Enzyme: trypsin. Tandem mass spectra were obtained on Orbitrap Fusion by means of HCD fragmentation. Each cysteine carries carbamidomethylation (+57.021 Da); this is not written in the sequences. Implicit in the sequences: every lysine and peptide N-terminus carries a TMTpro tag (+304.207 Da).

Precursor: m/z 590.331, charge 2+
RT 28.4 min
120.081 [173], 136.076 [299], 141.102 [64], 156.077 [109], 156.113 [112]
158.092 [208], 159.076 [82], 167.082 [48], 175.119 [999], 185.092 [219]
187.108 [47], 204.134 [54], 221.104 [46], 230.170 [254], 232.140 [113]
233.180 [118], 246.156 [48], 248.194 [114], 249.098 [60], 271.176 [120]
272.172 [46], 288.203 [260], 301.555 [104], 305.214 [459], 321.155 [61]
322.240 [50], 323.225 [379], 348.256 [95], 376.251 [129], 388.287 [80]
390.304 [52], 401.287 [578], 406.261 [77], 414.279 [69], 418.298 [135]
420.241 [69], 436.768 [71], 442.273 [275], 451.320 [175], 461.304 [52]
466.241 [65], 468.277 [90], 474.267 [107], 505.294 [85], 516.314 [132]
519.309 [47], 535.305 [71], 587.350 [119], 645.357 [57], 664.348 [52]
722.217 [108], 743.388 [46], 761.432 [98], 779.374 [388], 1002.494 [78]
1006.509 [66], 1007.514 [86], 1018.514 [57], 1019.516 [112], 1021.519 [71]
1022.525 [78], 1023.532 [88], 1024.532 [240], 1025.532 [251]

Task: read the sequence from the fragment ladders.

The neutral mass of the precursor (m/z 590.331, 2+) is 1178.647 Da.

Reading the y ions from the C-terminus, with water plus a proton (19.018) as the start:
y1 175.119: +156.101 = R
y2 288.203: +113.084 = L/I
y3 401.287: +113.084 = L/I
y4 516.314: +115.027 = D
y5 645.357: +129.043 = E
Last y -> MH+ (whole peptide): 534.30 = a mass that would fit E + T, or M + V, after taking off the terminal +304.21

We read the b series from the N-terminus, starting from a proton (1.007):
b1 406.261: +405.254 = T with the terminal +304.21
b2 535.305: +129.044 = E
b3 664.348: +129.043 = E
b4 779.374: +115.026 = D
Spacing between the final b ion and MH+ minus water: 382.27 = an unassigned stretch

It matches TEEDILR, which is 1178.647 Da by calculation. These steps cannot tell L from I.

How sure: almost certain, 99%
Peak annotations: 158.09 y1-NH3, 175.12 y1, 271.18 y2-NH3, 288.20 y2, 305.21 tag ion, 401.29 y3, 406.26 b1, 516.31 y4, 535.31 b2, 645.36 y5, 664.35 b3, 779.37 b4